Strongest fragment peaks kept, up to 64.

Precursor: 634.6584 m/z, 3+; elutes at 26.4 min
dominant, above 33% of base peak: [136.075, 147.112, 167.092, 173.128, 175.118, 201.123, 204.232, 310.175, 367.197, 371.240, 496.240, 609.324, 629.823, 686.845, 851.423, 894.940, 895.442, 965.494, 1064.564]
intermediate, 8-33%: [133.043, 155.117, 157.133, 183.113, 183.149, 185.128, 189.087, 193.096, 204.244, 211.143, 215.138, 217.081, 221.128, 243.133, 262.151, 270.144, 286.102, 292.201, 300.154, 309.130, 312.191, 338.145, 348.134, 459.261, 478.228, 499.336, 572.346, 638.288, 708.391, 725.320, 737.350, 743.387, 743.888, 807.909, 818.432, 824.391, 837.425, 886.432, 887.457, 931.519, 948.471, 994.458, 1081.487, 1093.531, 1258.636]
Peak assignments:
147.112 y1 +K
310.175 y2 +Y
367.197 y3 +G
496.240 y4 +E
609.324 y5 +L
708.391 y6 +V
965.494 y8 +QE
1064.564 y9 +V
1258.636 y10 +H(cam)
629.823 y10++
686.845 y11++ +N
743.387 y12++ +L
807.909 y13++ +E
851.423 y14++ +S
894.940 y15++ +S
201.123 b2 +LS
478.228 y4-H2O
948.471 y8-NH3
886.432 y15-NH3++
183.113 b2-H2O
270.144 b3-H2O
173.128 a2
189.087 internal SE-CO
215.138 internal EL-CO
217.081 internal SE
243.133 internal EL
300.154 internal LEG
309.130 internal NH(cam)
136.075 immonium Y
743.888 y12++ isotope
895.442 y15++ isotope
Top candidate: LSSELNH(cam)VQEVLEGYK, 90%
Modifications: carbamidomethylation on H7 | Mass error: +0.2 ppm | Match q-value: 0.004 | Observed mass: 1900.953 Da | Order not shown by the fragments: Q9-E10

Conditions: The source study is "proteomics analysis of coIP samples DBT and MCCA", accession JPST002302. Derived from Mus musculus. Sample conditions: treatment: anti-MCCA antibody pull-down. Digested with trypsin. Mass spectrometer Q Exactive, fragmentation HCD.